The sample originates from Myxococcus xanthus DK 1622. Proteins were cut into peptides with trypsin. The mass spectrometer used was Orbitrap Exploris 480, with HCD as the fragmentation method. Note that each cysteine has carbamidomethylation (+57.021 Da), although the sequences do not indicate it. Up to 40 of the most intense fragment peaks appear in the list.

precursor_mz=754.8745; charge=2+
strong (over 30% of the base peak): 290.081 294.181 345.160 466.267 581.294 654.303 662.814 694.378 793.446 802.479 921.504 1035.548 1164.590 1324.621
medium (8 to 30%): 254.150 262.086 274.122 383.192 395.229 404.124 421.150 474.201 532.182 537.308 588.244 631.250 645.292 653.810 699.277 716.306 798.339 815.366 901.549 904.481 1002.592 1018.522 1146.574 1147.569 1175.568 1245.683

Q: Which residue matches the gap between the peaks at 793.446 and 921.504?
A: They sit 128.058 apart, and that matches glutamine (Q) (residue mass 128.059).

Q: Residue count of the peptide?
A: A total of 13 residues.

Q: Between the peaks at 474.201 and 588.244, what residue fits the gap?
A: A difference of 114.043 is observed; it matches asparagine (N), residue mass 114.043.

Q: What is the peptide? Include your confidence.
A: ALCENQVIDATFK
Confidence: 0.99
Also possible: none found

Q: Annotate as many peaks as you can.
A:
m/z 262.086: int(CE-CO)
m/z 274.122: int(LC)
m/z 290.081: int(CE)
m/z 294.181: y2
m/z 345.160: b3
m/z 395.229: y3
m/z 404.124: int(CEN)
m/z 466.267: y4
m/z 474.201: b4
m/z 532.182: int(CENQ)
m/z 581.294: y5
m/z 588.244: b5
m/z 653.810: y11-H2O 2+
m/z 654.303: y11-NH3 2+
m/z 662.814: y11 2+
m/z 694.378: y6
m/z 699.277: b6-NH3
m/z 716.306: b6
m/z 793.446: y7
m/z 798.339: b7-NH3
m/z 815.366: b7
m/z 904.481: y8-NH3
m/z 921.504: y8
m/z 1018.522: y9-NH3
m/z 1035.548: y9
m/z 1146.574: y10-H2O
m/z 1147.569: y10-NH3
m/z 1164.590: y10
m/z 1324.621: y11
Likely co-fragmented peptide: VYGGETVSAGSILVR (2+, m/z 754.41): y8 802.479, y9 901.549, y10 1002.592, y13 1245.683